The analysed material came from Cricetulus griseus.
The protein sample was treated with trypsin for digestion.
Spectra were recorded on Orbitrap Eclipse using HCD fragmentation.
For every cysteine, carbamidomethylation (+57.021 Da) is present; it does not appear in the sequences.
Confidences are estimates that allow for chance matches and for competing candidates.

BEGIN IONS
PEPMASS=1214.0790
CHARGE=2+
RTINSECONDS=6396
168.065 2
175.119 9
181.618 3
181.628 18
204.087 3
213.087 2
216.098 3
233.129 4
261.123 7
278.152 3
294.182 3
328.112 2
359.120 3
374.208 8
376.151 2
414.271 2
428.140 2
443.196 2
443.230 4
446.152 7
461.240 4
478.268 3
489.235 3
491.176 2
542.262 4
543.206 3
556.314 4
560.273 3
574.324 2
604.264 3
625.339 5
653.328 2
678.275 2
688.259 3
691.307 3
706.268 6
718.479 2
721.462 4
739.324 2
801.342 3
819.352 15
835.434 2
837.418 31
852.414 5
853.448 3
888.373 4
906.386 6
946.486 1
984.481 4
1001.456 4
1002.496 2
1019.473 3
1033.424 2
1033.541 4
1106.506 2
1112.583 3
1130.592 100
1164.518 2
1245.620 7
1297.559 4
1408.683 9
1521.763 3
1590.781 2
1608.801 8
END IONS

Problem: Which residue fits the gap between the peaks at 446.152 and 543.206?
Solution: A difference of 97.054 is observed; it matches proline (P), residue mass 97.053.

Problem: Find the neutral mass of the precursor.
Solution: Using (m/z − 1.00728) × 2, the mass is 2426.143 Da.

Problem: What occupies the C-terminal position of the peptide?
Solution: It is lysine (K).

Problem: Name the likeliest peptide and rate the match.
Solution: SQDDPYLSIYDPPVPDFTVMK [high, 99%]

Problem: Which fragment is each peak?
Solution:
mz,ion
213.087,internal-DP
216.098,b2
233.129,internal-PY-CO
261.123,internal-PY
278.152,y2
294.182,internal-PPV
328.112,internal-DDP
359.120,internal-QDD
374.208,internal-PYL
376.151,internal-DPY
428.140,b4-H2O
446.152,b4
461.240,y4-NH3
478.268,y4
489.235,internal-DPYL
491.176,internal-DDPY
543.206,b5
560.273,internal-PDFTV
574.324,internal-PYLSI
625.339,y5
653.328,internal-PPVPDF
678.275,a6
688.259,b6-H2O
706.268,b6
801.342,b7-H2O
819.352,b7
837.418,y7
888.373,b8-H2O
906.386,b8
1001.456,b9-H2O
1019.473,b9
1033.541,y9
1112.583,y10-H2O
1130.592,y10
1164.518,b10-H2O
1245.620,y11
1297.559,b11
1408.683,y12
1521.763,y13
1590.781,y14-H2O
1608.801,y14

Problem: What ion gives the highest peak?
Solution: Peak at m/z 1130.592, assigned y10: the last 10 residues (PPVPDFTVMK), charge 1+.

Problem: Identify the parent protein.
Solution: Mannose-6-phosphate isomerase (Mpi, G3I837), residues 329 to 349.

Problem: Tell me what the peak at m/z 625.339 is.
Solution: It is y5 at m/z 625.339: the last 5 residues (FTVMK), charge 1+.